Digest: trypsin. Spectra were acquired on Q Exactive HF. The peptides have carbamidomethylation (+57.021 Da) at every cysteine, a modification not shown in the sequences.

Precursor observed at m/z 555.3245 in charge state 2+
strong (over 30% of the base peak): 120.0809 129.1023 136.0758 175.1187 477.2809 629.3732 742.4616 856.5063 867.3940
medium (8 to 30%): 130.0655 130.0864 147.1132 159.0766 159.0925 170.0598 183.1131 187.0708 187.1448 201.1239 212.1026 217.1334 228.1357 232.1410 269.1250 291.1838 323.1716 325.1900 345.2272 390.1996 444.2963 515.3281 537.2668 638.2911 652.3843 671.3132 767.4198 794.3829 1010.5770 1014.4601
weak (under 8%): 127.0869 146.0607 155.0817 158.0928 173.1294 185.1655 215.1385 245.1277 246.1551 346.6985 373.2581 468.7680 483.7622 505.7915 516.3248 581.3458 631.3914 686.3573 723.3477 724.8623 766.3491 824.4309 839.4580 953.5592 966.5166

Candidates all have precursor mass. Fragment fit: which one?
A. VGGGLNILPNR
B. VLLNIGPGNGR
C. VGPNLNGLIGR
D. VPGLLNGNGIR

Answer: C
Matched ions (b and y): 5 for A, 4 for B, 11 for C and 5 for D.

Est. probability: 99%
Fragment matches: 175.1187 y1 | 232.1410 y2 | 345.2272 y3 | 515.3281 y5 | 629.3732 y6 | 742.4616 y7 | 856.5063 y8 | 953.5592 y9 | 477.2809 y9 2+ | 1010.5770 y10 | 505.7915 y10 2+ | 158.0928 y1-NH3 | 839.4580 y8-NH3 | 468.7680 y9-NH3 2+ | 129.1023 a2 | 269.1250 internal GPN | 325.1900 internal PNL